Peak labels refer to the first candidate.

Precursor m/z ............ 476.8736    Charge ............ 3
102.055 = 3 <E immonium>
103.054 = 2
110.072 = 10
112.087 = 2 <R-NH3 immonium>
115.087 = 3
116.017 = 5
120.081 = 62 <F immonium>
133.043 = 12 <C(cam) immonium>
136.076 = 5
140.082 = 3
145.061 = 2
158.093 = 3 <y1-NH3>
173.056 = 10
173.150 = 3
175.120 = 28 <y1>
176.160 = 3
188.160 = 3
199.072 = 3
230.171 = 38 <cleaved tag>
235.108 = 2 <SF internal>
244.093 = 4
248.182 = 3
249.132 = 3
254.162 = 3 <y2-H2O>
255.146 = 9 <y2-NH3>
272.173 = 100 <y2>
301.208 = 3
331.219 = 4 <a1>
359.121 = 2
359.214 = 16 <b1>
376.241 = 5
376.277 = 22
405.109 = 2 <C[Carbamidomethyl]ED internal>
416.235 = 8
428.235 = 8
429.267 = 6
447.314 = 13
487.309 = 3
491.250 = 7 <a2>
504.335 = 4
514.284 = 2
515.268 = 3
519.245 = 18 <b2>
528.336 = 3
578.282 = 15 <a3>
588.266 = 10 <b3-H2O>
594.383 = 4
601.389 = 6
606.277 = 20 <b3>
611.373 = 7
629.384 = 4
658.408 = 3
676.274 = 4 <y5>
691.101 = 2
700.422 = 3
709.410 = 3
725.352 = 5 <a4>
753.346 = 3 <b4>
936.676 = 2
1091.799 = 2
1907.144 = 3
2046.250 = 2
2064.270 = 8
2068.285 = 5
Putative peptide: [TMT6plex]-EC[Carbamidomethyl]SFC[Carbamidomethyl]EDPR
Certainty: secure
PTMs: a TMT 6/10/11-plex tag on the N-terminus, carbamidomethylation on C2 and carbamidomethylation on C5; Elemental formula: C55[13C]4H90N15[15N]O21S2; Monoisotopic mass: 1427.6012 Da; Bond coverage: 6 of 8; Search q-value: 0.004; Protein match: PHD finger protein 14 (PHF14, O94880)

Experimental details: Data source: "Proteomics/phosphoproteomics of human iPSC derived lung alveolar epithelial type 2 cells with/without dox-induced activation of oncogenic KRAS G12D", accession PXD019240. Source species: Homo sapiens. Experimental condition: strain: iPSC line with NKX2-1 GFP and SFTPC tdTomato reporters; material: iPSC-derived alveolar epithelial type 2 cells; genotype: doxycycline-inducible KRAS G12D in AAVS1; extract: whole proteome; tmt mix: doxycycline vs vehicle. Cleaved with trypsin. The experiment used Q Exactive HF-X as its mass spectrometer. Processing: isotope clusters collapsed and converted to charge 1; other peaks left as measured.